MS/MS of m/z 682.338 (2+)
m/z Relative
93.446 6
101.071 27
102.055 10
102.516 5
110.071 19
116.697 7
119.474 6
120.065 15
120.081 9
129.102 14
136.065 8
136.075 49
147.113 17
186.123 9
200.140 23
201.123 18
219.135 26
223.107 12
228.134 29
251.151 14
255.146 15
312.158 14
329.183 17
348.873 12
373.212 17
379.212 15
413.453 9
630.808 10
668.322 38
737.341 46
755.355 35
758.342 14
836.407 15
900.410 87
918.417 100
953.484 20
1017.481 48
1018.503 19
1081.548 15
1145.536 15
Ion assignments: {"y1+": 120.065, "y2+": 219.135, "b2+": 251.151, "b3+": 379.212, "b6+": 668.322, "b7+": 755.355, "b8+": 918.417, "b9+": 1017.481, "b10+": 1145.536, "y1-H2O+": 102.055, "y2-H2O+": 201.123, "y3-H2O+": 329.183, "b7-H2O+": 737.341, "b8-H2O+": 900.410, "b9-CH4SO+": 953.484, "b10-CH4SO+": 1081.548, "internal VQ-CO": 200.140, "internal VQ": 228.134, "immonium Q": 101.071, "immonium H": 110.071, "immonium Y": 136.075}
Proposed peptide: IHQM(ox)AASYVQVT [near certain]
Cleavages seen: 8 of 11 | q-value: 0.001 | Species: Homo sapiens

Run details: Sampled organism(s): Homo sapiens. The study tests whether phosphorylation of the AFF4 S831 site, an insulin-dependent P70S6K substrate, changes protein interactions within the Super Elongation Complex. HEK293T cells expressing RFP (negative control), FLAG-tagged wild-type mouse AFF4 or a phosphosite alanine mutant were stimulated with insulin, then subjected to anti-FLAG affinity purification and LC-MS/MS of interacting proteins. Sample details: strain: HEK293T; material: cells; treatment: insulin; dose: 100 nM; time: 30 min; extract: anti-FLAG immunoprecipitation. Protease used: trypsin. The instrument was Orbitrap Fusion Lumos. Fragment m/z values are singly charged equivalents where a charge could be assigned, and as recorded otherwise.